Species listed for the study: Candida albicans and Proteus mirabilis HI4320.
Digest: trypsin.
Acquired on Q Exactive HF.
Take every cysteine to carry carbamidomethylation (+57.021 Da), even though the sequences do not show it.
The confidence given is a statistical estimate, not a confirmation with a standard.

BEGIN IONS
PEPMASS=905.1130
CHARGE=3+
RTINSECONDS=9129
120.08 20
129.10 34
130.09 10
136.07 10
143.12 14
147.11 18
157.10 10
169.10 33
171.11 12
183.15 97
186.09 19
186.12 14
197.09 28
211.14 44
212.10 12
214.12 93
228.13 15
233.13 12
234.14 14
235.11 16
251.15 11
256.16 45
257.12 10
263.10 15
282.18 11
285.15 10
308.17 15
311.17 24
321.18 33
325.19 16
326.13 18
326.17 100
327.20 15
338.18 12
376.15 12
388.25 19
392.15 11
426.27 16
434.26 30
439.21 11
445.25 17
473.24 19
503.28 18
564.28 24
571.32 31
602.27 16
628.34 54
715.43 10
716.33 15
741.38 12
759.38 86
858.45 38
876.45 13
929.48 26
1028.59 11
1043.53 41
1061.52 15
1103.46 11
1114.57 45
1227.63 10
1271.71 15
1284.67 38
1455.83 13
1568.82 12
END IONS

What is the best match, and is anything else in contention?
VNPIDFENSEGNLGLANAVMGHLSSK (near certain)

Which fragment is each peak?
m/z 147.11: y_1
m/z 234.14: y_2
m/z 321.18: y_3
m/z 434.26: y_4
m/z 571.32: y_5
m/z 628.34: y_6
m/z 759.38: y_7
m/z 858.45: y_8
m/z 929.48: y_9
m/z 1043.53: y_10
m/z 1114.57: y_11
m/z 1284.67: y_13
m/z 1568.82: y_16
m/z 214.12: b_2
m/z 311.17: b_3
m/z 129.10: y_1-H2O
m/z 130.09: y_1-NH3
m/z 741.38: y_7-H2O
m/z 197.09: b_2-NH3
m/z 186.12: a_2
m/z 143.12: int. LG-CO
m/z 171.11: int. LG
m/z 183.15: int. PI-CO
m/z 186.09: int. AN
m/z 211.14: int. PI
m/z 212.10: int. NP
m/z 228.13: int. NL
m/z 235.11: int. DF-CO
m/z 251.15: int. HL
m/z 257.12: int. ANA
m/z 263.10: int. DF
m/z 285.15: int. GNL
m/z 325.19: int. NPI
m/z 326.13: int. MGH
m/z 326.17: int. PID
m/z 338.18: int. HLS
m/z 392.15: int. DFE
m/z 439.21: int. MGHL
m/z 473.24: int. PIDF
m/z 716.33: int. PIDFEN
m/z 120.08: Imm-F

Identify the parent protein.
Adenylosuccinate lyase (purB, B4EVG0, Proteus mirabilis), residues 302 to 327.

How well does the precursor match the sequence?
Theoretical m/z 905.1132; mass error -0.2 ppm.

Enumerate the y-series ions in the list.
y1, y2, y3, y4, y5, y6, y7, y8, y9, y10, y11, y13 and y16.